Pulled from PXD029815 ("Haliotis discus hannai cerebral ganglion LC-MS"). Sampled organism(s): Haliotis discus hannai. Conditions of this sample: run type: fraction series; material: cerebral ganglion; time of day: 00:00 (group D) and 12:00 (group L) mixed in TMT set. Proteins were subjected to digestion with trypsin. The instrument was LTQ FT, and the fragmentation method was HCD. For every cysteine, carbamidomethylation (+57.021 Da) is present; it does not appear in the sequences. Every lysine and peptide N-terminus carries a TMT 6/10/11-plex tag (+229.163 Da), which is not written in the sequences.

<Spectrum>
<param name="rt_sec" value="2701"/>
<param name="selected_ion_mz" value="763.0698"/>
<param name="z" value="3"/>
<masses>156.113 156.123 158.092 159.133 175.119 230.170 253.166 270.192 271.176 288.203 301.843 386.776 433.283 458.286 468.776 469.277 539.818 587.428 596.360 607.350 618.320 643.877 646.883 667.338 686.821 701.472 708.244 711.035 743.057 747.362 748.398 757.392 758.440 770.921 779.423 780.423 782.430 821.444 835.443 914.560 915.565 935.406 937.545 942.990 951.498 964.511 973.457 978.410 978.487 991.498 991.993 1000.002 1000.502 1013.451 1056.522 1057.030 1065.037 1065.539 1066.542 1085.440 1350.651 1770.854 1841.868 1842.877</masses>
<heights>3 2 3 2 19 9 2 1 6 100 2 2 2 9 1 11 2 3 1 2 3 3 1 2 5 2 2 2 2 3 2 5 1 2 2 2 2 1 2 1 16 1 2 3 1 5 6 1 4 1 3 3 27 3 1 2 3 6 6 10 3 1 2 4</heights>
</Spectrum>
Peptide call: KNVDYLTPEETNDLR plus a sodium ion in place of a proton (+21.982 Da), site not determined (prob. 0.90)
Measured neutral mass: 2286.188 Da
Identified fragments:
288.203,y2
1000.502,b13++
175.119,y1
469.277,b4++
230.170,whole tag
271.176,y2-NH3
973.457,y8
757.392,precursor-NH3+++
618.320,y5
942.990,b12++
1350.651,y11
747.362,y6
587.428,b1
991.993,b13-NH3++
158.092,y1-NH3
835.443,b10++
937.545,b4
770.921,b9++
701.472,b2
607.350,b6++
991.498,b13-H2O++
270.192,y2-H2O